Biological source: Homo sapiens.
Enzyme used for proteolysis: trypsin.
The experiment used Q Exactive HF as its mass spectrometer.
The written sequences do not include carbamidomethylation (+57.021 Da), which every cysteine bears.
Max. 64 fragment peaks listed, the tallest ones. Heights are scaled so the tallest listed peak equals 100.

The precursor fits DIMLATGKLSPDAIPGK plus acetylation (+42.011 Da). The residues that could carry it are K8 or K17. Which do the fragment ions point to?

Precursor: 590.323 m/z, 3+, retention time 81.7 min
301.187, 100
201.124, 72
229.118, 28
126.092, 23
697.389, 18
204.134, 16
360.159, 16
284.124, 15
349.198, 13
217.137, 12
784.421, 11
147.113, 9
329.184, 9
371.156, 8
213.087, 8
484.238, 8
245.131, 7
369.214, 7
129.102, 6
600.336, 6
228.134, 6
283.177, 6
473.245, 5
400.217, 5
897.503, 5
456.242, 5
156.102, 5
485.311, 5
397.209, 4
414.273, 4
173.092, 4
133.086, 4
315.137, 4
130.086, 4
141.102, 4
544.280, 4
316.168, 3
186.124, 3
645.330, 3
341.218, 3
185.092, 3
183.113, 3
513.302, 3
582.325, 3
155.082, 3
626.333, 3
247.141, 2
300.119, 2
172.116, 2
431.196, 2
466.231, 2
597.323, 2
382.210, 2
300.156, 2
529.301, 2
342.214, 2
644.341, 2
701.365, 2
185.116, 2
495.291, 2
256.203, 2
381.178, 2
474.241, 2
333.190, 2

Modification site K8, peptide DIMLATGK(ac)LSPDAIPGK. K8, not K17, is consistent with y2 at 204.134, y3 at 301.187 and y7 at 697.389.

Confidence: almost certain, 99%
What each peak is: imm(K(ac)-NH3) 126.092 | y1-H2O 129.102 | y1-NH3 130.086 | y1 147.113 | int. PG 155.082 | int. AT 173.092 | int. SP 185.092 | y2-H2O 186.124 | a2 201.124 | y2 204.134 | int. PD 213.087 | int. IM-CO 217.137 | int. GK(ac) 228.134 | b2 229.118 | int. IM 245.131 | y3-H2O 283.177 | int. PDA 284.124 | int. SPD 300.119 | int. DAI 300.156 | y3 301.187 | int. MLA 316.168 | int. TGK(ac) 329.184 | int. GK(ac)L 341.218 | y7²⁺ 349.198 | b3 360.159 | int. SPDA 371.156 | int. PDAI 397.209 | int. ATGK(ac) 400.217 | y4 414.273 | b4 473.245 | y5 485.311 | b5 544.280 | y6-H2O 582.325 | y6 600.336 | b6 645.330 | y7 697.389 | y8 784.421 | y9 897.503